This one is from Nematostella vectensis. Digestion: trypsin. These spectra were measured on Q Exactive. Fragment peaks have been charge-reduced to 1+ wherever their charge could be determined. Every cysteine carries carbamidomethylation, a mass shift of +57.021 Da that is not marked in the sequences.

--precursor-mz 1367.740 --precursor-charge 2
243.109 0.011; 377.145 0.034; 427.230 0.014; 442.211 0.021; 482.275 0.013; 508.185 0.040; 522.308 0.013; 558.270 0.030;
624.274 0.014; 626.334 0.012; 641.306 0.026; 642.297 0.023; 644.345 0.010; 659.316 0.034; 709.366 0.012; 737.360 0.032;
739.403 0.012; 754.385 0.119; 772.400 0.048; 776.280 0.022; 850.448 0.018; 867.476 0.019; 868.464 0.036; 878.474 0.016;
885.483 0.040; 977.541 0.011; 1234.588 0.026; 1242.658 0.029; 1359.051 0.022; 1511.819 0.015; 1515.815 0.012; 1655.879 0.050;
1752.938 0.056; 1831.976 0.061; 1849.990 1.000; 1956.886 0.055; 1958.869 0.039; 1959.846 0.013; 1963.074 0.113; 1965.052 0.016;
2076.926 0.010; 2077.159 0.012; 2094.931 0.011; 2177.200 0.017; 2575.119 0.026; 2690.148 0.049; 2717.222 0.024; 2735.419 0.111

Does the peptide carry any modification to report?
Modifications to report: none.

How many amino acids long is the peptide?
Peptide length = 25 residues.

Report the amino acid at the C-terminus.
Arginine (R).

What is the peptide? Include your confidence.
ALQNMTIIPPGSGIVHQVNLEYLAR, probability 99%

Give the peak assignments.
522.308 -> y4; 878.474 -> y7; 977.541 -> y8; 1242.658 -> y10; 1511.819 -> y13; 1655.879 -> y15; 1752.938 -> y16; 1849.990 -> y17; 1963.074 -> y18; 2177.200 -> y20; 427.230 -> b4; 558.270 -> b5; 659.316 -> b6; 772.400 -> b7; 885.483 -> b8; 1831.976 -> y17-H2O; 641.306 -> b6-H2O; 642.297 -> b6-NH3; 754.385 -> b7-H2O; 867.476 -> b8-H2O; 868.464 -> b8-NH3; 243.109 -> internal-QN

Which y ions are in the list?
y4, y7, y8, y10, y13, y15, y16, y17, y18 and y20.

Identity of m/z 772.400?
m/z 772.400 is due to b7, that is, the first 7 residues (ALQNMTI), charge 1+.

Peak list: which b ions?
b4, b5, b6, b7 and b8.

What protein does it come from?
Cytoplasmic aconitate hydratase (NEMVEDRAFT_v1g93721, A7RU37), residues 136 to 160.